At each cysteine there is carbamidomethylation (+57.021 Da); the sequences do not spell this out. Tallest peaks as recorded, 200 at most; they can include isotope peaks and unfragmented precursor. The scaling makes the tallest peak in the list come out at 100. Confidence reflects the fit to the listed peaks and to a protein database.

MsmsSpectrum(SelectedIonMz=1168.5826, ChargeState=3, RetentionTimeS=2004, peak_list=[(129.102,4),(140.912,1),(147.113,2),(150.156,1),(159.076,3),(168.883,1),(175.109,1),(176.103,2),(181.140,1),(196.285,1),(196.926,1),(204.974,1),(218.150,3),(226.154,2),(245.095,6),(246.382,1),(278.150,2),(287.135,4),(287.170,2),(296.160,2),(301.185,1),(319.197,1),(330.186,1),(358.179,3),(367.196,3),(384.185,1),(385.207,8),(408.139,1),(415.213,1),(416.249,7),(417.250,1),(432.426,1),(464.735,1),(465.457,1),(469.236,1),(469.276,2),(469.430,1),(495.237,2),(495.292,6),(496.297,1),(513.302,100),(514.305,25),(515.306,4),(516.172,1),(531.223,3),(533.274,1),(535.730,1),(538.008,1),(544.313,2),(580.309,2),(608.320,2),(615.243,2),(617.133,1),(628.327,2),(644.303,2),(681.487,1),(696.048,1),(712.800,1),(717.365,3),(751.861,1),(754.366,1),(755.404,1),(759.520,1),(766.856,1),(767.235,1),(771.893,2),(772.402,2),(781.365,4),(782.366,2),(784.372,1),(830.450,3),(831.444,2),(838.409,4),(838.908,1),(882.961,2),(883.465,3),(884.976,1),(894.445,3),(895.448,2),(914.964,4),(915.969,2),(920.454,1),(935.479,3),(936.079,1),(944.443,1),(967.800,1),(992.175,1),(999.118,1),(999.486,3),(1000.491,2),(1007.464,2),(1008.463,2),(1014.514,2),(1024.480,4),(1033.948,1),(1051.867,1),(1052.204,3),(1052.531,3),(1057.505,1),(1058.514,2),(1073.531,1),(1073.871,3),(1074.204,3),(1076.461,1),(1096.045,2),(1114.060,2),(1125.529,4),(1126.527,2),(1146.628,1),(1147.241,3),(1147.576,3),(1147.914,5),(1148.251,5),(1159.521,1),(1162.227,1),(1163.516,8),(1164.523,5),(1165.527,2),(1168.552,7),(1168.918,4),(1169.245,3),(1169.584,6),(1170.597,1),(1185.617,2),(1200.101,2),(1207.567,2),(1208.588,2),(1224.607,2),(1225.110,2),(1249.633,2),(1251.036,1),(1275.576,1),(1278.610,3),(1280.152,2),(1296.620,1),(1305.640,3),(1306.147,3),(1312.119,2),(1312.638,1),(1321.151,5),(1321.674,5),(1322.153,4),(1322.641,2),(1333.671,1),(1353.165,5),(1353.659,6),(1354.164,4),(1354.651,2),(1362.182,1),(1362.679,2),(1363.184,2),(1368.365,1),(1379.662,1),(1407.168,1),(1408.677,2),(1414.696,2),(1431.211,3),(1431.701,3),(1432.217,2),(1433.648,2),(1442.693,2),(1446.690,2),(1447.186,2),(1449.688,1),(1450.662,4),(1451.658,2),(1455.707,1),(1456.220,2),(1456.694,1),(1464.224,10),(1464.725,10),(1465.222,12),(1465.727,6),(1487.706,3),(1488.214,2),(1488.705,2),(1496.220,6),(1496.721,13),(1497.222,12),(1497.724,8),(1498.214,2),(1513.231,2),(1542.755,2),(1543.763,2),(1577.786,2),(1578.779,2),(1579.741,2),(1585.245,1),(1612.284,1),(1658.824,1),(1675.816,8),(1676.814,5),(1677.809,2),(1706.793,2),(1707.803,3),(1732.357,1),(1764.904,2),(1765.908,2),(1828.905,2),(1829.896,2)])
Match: TGQPM[Oxidation]IHIYLDKETGKPKGDATVSYEDPPTAK - 99%
Formula: C154H243N39O52S
Calculated mass: 3502.7290 Da
Precursor mass error: -0.9 ppm
Explained intensity: 54%
Protein match: RNA-binding protein EWS (EWSR1, Q01844)
Observed mass: 3502.726 Da
Residues the ladder does not order: T1-G2, L10-E13, T14-K16, P17-K18, G19-D20, T22-V23, S24-E26
Interpreted peaks: [(129.102, "y(1)-H2O"), (147.113, "y(1)"), (159.076, "b(2)"), (218.150, "y(2)"), (226.154, "int. KP"), (245.095, "int. PM[Oxidation]"), (278.150, "int. PPT-H2O"), (287.135, "b(3)"), (287.170, "int. TGK"), (296.160, "int. PPT"), (301.185, "y(3)-H2O"), (319.197, "y(3)"), (358.179, "int. PM[Oxidation]I"), (367.196, "int. PPTA"), (384.185, "b(4)"), (408.139, "int. YED"), (416.249, "y(4)"), (417.250, "y(4)+i"), (469.236, "int. PKGDA"), (495.237, "y(9)-H2O^2"), (495.292, "y(5)-H2O"), (496.297, "y(5)-H2O+i"), (513.302, "y(5)"), (514.305, "y(5)+i"), (515.306, "y(5)+2i"), (531.223, "b(5)"), (580.309, "b(6)-CH4SO"), (608.320, "int. PM[Oxidation]IHI"), (628.327, "y(6)"), (644.303, "b(6)"), (717.365, "b(7)-CH4SO"), (781.365, "b(7)"), (782.366, "b(7)+i"), (830.450, "b(8)-CH4SO"), (838.409, "y(16)^2"), (838.908, "y(16)^2+i"), (894.445, "b(8)"), (895.448, "b(8)+i"), (914.964, "b(16)^2"), (1007.464, "y(9)"), (1008.463, "y(9)+i"), (1057.505, "b(9)"), (1147.241, "precursor-CH4SO^3"), (1147.576, "precursor-CH4SO^3+i"), (1147.914, "precursor-CH4SO^3+2i"), (1148.251, "precursor-CH4SO^3+3i"), (1207.567, "y(11)"), (1278.610, "y(12)"), (1305.640, "y(24)^2"), (1306.147, "y(24)^2+i"), (1362.182, "y(25)^2"), (1362.679, "y(25)^2+i"), (1363.184, "y(25)^2+2i"), (1433.648, "y(14)-NH3"), (1450.662, "y(14)"), (1451.658, "y(14)+i"), (1487.706, "b(27)-NH3^2"), (1488.214, "b(27)-NH3^2+i"), (1488.705, "b(27)-NH3^2+2i"), (1496.220, "b(27)^2"), (1496.721, "b(27)^2+i"), (1497.222, "b(27)^2+2i"), (1497.724, "b(27)^2+3i"), (1542.755, "b(13)"), (1543.763, "b(13)+i"), (1675.816, "y(16)"), (1676.814, "y(16)+i"), (1677.809, "y(16)+2i"), (1828.905, "b(16)"), (1829.896, "b(16)+i")]

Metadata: Species: Homo sapiens. Sample conditions: clinical group: histologically normal; time: fetal; material: testis; extract: basic reversed-phase peptide fractionation; method: basic reversed-phase fractionation, LTQ Orbitrap Elite; fraction: 05. Digested with trypsin. The spectra were recorded with HCD fragmentation.